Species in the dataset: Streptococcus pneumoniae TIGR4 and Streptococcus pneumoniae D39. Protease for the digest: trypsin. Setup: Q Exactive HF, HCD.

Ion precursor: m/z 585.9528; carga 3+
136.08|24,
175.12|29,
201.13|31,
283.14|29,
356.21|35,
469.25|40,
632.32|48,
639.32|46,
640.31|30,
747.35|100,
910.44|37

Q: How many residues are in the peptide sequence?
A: 15 residues long.

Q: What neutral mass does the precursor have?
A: It is 1754.837 Da, since (m/z − 1.00728) × 3 gives that value.

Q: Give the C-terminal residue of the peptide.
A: Arginine (R).

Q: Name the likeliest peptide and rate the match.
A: AQRPGEVDGVDYFFR
Certainty: secure, 99%

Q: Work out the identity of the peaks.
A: immonium Y (136.08), y1 (175.12), b3 (356.21), y3 (469.25), y4 (632.32), b6 (639.32), y5 (747.35), b9 (910.44)

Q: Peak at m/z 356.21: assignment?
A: Peak m/z 356.21 -> b3: the first 3 residues (AQR), charge 1+.

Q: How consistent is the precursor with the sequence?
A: Compared with the calculated m/z (585.9532), the error amounts to -0.6 ppm.

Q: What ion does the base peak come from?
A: Identity of m/z 747.35: y5 - the last 5 residues (DYFFR), charge 1+.

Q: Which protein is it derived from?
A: Guanylate kinase (gmk, Q97PA3, Streptococcus pneumoniae), residues 43 to 57.